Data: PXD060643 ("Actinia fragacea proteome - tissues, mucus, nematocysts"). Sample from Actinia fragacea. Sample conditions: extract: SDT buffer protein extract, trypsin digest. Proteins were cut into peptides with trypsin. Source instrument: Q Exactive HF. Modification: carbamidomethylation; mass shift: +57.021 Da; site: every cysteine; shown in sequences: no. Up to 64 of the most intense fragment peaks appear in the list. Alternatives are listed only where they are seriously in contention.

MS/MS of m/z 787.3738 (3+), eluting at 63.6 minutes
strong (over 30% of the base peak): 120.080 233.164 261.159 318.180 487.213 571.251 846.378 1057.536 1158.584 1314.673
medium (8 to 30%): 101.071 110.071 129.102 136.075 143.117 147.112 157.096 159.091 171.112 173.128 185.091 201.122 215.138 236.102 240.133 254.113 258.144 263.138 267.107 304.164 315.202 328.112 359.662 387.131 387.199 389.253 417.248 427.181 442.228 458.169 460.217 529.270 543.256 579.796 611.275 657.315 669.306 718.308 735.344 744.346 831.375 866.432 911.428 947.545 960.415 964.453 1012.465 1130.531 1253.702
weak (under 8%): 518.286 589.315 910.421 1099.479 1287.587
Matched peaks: {"101.071": "Imm-Q", "110.071": "Imm-H", "120.080": "Imm-F", "240.133": "int SLG-18", "258.144": "int SLG", "387.131": "b3", "442.228": "int PSSLG", "458.169": "b4", "460.217": "int FQPS", "487.213": "y4", "543.256": "a5", "571.251": "b5", "657.315": "y6", "718.308": "b6", "744.346": "y7", "831.375": "y8", "846.378": "b7", "960.415": "y9", "1012.465": "b9-18", "1099.479": "b10-18", "1130.531": "y11", "1287.587": "b12"}
Call: CPEALFQPSSLGLESSGIHETT, probability 0.99
PTMs: only the fixed ones; Molecular formula: C101H158N26O37S; Calculated mass: 2359.1002 Da; Error: -0.3 ppm; Explained intensity: 37%; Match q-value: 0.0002; From protein: Actin, cytoplasmic 1-like (LOC116295044, A0A6P8I139); Location: 258-279; Observed mass: 2359.100 Da; Termini: one end was not made by the enzyme